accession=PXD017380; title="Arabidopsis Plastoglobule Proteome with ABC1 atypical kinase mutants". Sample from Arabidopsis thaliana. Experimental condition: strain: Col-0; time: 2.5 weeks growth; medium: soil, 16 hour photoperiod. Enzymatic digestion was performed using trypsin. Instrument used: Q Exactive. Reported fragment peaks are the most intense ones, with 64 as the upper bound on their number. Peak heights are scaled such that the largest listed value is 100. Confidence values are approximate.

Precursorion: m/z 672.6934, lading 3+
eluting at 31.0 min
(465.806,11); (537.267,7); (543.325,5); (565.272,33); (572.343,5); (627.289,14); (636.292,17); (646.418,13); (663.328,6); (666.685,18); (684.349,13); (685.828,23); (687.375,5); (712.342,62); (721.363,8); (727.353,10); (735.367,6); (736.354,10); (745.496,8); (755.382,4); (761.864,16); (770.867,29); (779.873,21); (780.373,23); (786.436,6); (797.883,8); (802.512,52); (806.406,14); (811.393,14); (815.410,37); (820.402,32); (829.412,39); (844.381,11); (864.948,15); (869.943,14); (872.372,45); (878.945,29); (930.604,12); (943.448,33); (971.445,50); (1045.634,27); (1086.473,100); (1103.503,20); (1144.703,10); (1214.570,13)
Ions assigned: {"465.806": "y9^2+", "565.272": "b5", "627.289": "b11-H2O^2+", "636.292": "b11^2+", "646.418": "y6", "666.685": "precursor-H2O^3+", "684.349": "a6", "685.828": "b12^2+", "712.342": "b6", "727.353": "b13-H2O^2+", "736.354": "b13^2+", "745.496": "y7", "770.867": "b14-H2O^2+", "779.873": "b14^2+", "780.373": "b14^2+ isotope", "802.512": "y8", "820.402": "b15-H2O^2+", "829.412": "b15^2+", "844.381": "a7", "869.943": "b16-H2O^2+", "872.372": "b7", "878.945": "b16^2+", "930.604": "y9", "943.448": "a8", "971.445": "b8", "1045.634": "y10", "1086.473": "b9", "1144.703": "y11", "1214.570": "b10"}
Sequence: RSGTYFC[+57.0215]VDKGVTSVVIK
Certainty: 99%
Chemical formula: C89H146N24O27S | Theoretical neutral mass: 2015.0510 Da | Precursor mass error: +3.7 ppm | Matched intensity: 81% | Backbone bonds with an ion: 12 of 17 | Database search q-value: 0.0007 | Order taken from the database: R1-Y5, I17-K18